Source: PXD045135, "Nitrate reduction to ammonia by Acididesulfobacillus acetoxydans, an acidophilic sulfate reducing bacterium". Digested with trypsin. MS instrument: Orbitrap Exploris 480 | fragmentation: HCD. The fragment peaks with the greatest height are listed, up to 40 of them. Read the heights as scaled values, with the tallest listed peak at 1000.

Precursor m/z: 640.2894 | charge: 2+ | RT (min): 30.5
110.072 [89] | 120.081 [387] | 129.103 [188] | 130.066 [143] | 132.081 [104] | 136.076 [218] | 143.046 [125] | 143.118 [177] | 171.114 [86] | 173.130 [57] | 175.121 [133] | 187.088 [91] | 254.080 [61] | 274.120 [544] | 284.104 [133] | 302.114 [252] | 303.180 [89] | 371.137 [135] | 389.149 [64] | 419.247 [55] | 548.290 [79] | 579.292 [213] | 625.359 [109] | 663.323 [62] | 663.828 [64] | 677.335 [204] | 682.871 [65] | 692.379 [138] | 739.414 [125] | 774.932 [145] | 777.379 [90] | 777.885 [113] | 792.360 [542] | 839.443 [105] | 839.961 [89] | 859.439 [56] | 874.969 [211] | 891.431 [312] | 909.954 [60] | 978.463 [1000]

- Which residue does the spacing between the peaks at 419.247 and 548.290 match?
  Difference 129.043, in line with glutamate (E) (residue mass 129.043).

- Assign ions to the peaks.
  175.12 = y1, 419.25 = y3, 548.29 = y4, 677.34 = y5, 792.36 = y6, 891.43 = y7, 978.46 = y8, 302.11 = b2, 389.15 = b3, 284.10 = b2-H2O, 371.14 = b3-H2O, 274.12 = a2

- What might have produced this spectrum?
  DWSVDEELMR (high)

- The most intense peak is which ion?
  The peak at m/z 978.463 comes from y8, that is, the last 8 residues (SVDEELMR), charge 1+.